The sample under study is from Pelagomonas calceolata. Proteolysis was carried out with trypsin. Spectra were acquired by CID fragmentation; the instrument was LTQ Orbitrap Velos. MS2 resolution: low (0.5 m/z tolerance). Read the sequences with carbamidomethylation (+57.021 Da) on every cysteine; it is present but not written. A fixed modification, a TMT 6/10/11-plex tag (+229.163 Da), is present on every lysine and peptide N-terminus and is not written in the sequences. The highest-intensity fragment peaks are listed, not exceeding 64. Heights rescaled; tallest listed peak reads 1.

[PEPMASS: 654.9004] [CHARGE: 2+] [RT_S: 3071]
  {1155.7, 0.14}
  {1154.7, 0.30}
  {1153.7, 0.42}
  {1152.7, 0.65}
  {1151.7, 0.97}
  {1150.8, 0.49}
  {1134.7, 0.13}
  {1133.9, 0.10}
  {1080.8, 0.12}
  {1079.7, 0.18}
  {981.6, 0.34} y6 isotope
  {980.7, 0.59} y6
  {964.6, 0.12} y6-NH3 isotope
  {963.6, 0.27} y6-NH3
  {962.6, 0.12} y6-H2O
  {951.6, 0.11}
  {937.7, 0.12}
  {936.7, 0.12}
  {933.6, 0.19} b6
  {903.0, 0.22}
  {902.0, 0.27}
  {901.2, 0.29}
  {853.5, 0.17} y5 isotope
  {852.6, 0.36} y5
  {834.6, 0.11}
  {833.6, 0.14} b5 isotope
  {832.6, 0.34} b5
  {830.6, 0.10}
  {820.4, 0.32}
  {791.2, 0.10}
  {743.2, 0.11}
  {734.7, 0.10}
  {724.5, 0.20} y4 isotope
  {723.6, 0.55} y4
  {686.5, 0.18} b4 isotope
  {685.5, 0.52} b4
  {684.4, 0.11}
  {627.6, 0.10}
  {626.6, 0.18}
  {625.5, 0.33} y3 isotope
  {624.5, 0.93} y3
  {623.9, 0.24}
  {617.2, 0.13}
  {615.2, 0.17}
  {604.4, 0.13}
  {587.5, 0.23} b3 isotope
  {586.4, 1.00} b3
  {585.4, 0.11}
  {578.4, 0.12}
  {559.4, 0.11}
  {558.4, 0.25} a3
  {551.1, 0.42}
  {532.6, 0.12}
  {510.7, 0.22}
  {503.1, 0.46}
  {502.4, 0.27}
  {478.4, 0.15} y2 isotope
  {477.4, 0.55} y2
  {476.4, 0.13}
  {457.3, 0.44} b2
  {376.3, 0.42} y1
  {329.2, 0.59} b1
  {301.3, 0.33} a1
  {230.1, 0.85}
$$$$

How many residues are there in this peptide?
It contains 7 residues.

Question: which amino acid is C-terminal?
K, lysine.

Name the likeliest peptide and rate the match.
1) VQEVFTK (prob. 99%)

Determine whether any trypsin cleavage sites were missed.
Count: 0.

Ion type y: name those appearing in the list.
y1, y2, y3, y4, y5 and y6.

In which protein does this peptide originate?
histidine kinase (PECAL_4P02870, A0A8J2SRY9), residues 305 to 311; it is shared, with other genes numbering 2.

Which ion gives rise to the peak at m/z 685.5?
Assignment for m/z 685.5: b4, i.e. the first 4 residues (VQEV), charge 1+.